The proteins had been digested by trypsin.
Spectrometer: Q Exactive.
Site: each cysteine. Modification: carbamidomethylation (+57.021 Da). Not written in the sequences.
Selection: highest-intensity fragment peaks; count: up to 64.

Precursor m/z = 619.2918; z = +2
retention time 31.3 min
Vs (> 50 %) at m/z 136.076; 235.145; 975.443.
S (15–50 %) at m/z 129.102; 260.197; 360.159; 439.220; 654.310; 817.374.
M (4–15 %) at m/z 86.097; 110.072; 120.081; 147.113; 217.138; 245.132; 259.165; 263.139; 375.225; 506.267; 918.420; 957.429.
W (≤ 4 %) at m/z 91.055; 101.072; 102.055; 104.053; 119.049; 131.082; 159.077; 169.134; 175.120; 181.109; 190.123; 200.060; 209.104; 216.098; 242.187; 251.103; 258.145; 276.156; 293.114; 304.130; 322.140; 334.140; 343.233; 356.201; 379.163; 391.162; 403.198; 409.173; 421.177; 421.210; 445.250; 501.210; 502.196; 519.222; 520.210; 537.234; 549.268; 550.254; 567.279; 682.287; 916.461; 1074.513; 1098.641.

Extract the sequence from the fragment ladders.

Neutral precursor mass: 1236.569 Da, from m/z 619.2918 at charge 2+.

y-ion series, C-terminus onward, starting at 19.018 (water plus a proton):
y1 147.113: +128.095 = K
y2 276.156: +129.043 = E
y3 439.220: +163.064 = Y
y4 567.279: +128.059 = Q
y5 654.310: +87.031 = S
y6 817.374: +163.064 = Y
y7 918.420: +101.046 = T
y8 975.443: +57.023 = G
y9 1074.513: +99.070 = V
From the end of the y ladder to the whole peptide (MH+): 163.06 = Y

b series | from N-terminus | start H+ (1.007):
b2 263.139: +262.132 = a gap that may be V + Y (this step gives no order)
b4 421.210: +158.071 = a gap that may be A + S, or G + T (this step gives no order)

YVGTYSQYEK matches; calculated mass 1236.566 Da.

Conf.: 99%
Interpreted peaks:
136.08  Imm-Y
235.15  a2
975.44  y8
654.31  y5
439.22  y3
817.37  y6
129.10  y1-H2O
147.11  y1
263.14  b2
957.43  y8-H2O
918.42  y7
245.13  b2-H2O
101.07  Imm-Q
258.15  y2-H2O
550.25  y4-NH3
304.13  internal GTY-H2O
379.16  internal YSQ
216.10  internal SQ
567.28  y4
1074.51  y9
276.16  y2
131.08  internal GT-CO
293.11  internal YE
549.27  y4-H2O
403.20  b4-H2O
322.14  internal GTY
102.06  Imm-E
409.17  internal GTYS
251.10  internal YS
421.21  b4
159.08  internal GT